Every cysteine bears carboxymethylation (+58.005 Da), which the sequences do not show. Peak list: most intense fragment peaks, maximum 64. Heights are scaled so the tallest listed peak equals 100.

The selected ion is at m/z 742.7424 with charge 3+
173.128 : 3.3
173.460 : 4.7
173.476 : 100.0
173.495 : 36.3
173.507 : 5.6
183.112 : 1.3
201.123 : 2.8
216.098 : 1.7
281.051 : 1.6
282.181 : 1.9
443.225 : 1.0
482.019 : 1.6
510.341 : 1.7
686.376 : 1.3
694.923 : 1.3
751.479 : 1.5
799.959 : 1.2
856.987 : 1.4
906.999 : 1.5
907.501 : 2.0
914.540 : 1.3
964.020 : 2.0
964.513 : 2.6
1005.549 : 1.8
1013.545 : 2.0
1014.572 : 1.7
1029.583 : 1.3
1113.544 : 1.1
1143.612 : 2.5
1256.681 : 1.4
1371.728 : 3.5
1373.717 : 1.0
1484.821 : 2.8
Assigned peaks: 1371.728 is y11, 173.128 is a2, 201.123 is b2, 1484.821 is y12, 964.513 is y16^2 isotope, 1143.612 is y9, 1013.545 is y17^2, 907.501 is y15^2 isotope, 964.020 is y16^2, 282.181 is b3-18, 510.341 is y4, 906.999 is y15^2, 751.479 is y6, 1256.681 is y10, 914.540 is y7, 1029.583 is y8, 183.112 is b2-18, 686.376 is y11^2
Possible sequences:
* VTVNTNIIDLNDYLQHILK (high)
Mods: none
Molecular formula: C100H164N26O31
Theoretical neutral mass: 2225.2056 Da
Intensity explained: 18%
Cleavages seen: 11 of 18
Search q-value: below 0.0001
Measured neutral mass: 2225.205 Da
Residues the ladder does not order: V1-T2, T5-I7, L14-Q15, H16-K19

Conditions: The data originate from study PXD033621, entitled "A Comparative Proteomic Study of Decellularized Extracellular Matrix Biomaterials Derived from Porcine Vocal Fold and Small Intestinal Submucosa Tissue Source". Sample from Sus scrofa. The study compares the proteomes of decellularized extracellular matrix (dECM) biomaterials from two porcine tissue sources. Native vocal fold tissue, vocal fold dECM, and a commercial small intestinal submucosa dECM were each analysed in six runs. Sample details: material: vocal fold; treatment: native (not decellularized). The protease used was trypsin. Instrument = Orbitrap Fusion.